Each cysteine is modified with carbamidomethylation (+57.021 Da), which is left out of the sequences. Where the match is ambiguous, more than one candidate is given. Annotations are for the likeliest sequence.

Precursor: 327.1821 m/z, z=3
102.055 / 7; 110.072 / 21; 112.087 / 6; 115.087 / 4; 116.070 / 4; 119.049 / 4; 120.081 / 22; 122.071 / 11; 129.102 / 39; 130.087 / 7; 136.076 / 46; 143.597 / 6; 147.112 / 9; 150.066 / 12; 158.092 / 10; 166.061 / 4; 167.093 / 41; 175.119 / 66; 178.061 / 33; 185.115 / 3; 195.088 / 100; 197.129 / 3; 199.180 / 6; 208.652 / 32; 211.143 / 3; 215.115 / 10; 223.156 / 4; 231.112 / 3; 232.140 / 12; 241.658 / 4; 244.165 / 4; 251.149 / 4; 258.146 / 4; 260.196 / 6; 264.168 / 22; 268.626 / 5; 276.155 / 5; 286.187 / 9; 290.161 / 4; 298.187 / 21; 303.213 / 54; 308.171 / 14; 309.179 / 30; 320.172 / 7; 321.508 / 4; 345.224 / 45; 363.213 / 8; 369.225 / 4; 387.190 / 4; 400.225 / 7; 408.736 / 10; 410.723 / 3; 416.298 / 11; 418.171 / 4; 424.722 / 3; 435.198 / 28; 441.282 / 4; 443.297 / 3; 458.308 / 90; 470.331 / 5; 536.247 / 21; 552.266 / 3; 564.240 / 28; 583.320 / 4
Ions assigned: 175.119: y1, 303.213: y2, 416.298: y3, 208.652: y3²⁺, 408.736: y6²⁺, 320.172: b2, 435.198: b3, 564.240: b4, 158.092: y1-NH3, 286.187: y2-NH3, 143.597: y2-NH3²⁺, 264.168: y4-H2O²⁺, 400.225: y6-NH3²⁺, 418.171: b3-NH3, 536.247: a4, 321.508: parent-NH3³⁺, 102.055: immonium E, 112.087: immonium R-NH3, 136.076: immonium Y
Likeliest peptide: YRDELKR
Assignment confidence: firm, 99%
Not ruled out: none close
Modified residues: none; Formula: C42H70N14O13; Mass error: -0.2 ppm; Share of listed intensity explained: 37%; Cleavages seen: 6 of 6; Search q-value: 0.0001; Protein: DNA replication licensing factor MCM5 (MCM5, P33992); Taxon: Homo sapiens; Neutral mass: 978.524 Da

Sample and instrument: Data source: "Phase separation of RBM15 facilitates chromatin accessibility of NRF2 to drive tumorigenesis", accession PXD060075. The specimen is from Homo sapiens. Conditions of this sample: extract: immunoprecipitate, in-gel digest. Enzyme: trypsin. The mass spectrometer used was Q Exactive, with HCD as the fragmentation method.